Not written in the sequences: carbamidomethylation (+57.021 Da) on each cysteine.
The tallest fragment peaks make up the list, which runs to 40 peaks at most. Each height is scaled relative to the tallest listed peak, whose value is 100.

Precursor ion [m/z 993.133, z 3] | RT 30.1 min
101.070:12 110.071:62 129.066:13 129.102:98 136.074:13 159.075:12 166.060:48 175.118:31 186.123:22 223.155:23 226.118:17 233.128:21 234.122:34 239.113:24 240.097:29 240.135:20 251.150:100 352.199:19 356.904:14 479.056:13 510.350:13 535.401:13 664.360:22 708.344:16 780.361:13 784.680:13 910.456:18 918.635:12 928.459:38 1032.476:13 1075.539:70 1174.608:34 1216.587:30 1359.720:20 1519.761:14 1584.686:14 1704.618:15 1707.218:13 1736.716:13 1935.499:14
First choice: IHTGEKPYNCEECGKVFTYSSTLTR (90%)
PTMs: only the fixed ones | Calculated monoisotopic mass: 2976.3746 Da | Backbone bonds with an ion: 9 of 24 | Precursor neutral mass: 2976.377 Da
Peak annotations:
m/z 110.071: H immonium
m/z 136.074: Y immonium
m/z 159.075: internal-TG
m/z 175.118: y1
m/z 186.123: y3-H2O 2+
m/z 223.155: a2
m/z 239.113: internal-HT
m/z 251.150: b2
m/z 352.199: b3
m/z 664.360: y6
m/z 910.456: y8-H2O
m/z 928.459: y8
m/z 1075.539: y9
m/z 1174.608: y10
m/z 1359.720: y12
m/z 1519.761: y13

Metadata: Recorded for this sample: run type: standard. Method used for fragmentation: HCD. The sample consists of synthetic peptides.